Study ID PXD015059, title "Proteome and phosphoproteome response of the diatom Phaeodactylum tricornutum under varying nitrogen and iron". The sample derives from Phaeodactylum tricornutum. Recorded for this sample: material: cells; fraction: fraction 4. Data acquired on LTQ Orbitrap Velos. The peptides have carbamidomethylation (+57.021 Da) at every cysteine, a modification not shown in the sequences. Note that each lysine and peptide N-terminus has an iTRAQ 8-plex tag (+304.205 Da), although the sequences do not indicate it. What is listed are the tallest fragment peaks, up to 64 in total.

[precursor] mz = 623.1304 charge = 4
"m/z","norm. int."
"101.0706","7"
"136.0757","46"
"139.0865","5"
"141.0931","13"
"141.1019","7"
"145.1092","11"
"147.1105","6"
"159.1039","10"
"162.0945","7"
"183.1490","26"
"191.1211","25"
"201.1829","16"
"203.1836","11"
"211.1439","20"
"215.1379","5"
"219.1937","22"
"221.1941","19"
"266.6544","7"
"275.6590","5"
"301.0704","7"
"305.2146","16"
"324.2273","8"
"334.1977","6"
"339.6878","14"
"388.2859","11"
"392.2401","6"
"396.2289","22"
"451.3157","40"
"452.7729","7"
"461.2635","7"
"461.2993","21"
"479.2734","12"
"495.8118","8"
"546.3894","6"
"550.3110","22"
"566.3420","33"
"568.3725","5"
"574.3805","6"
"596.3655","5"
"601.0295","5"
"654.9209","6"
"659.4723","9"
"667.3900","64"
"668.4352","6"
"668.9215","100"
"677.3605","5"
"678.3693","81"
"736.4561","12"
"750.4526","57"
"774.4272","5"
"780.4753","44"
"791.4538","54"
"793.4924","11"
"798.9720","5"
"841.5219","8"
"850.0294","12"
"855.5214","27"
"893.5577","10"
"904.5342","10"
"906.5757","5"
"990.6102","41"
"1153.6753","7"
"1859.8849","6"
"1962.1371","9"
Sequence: SSAQIIKYPIITDK (prob. 99%)
Chemical formula: C93[13C]21H193N26[15N]3O31
Calculated monoisotopic mass: 2488.5033 Da
Explained intensity: 74%
Cleavages seen: 13 of 13
Observed mass: 2488.492 Da
Residues the ladder does not order: none
Ion assignments:
451.3157 y1 +K
566.3420 y2 +D
667.3900 y3 +T
334.1977 y3++
780.4753 y4 +I
893.5577 y5 +I
990.6102 y6 +P
495.8118 y6++
1153.6753 y7 +Y
793.4924 y8++ +K
850.0294 y9++ +I
906.5757 y10++ +I
392.2401 b1 +S
479.2734 b2 +S
550.3110 b3 +A
678.3693 b4 +Q
791.4538 b5 +I
904.5342 b6 +I
668.9215 b7++ +K
750.4526 b8++ +Y
798.9720 b9++ +P
855.5214 b10++ +I
841.5219 y9-NH3++
461.2635 b2-H2O
774.4272 b5-NH3
183.1490 internal-PI-CO
211.1439 internal-PI
215.1379 internal-IT
324.2273 internal-PII
546.3894 internal-IK
568.3725 internal-KY-CO
596.3655 internal-KY
659.4723 internal-IIK
101.0706 immonium Q
136.0757 immonium Y
305.2146 cleaved tag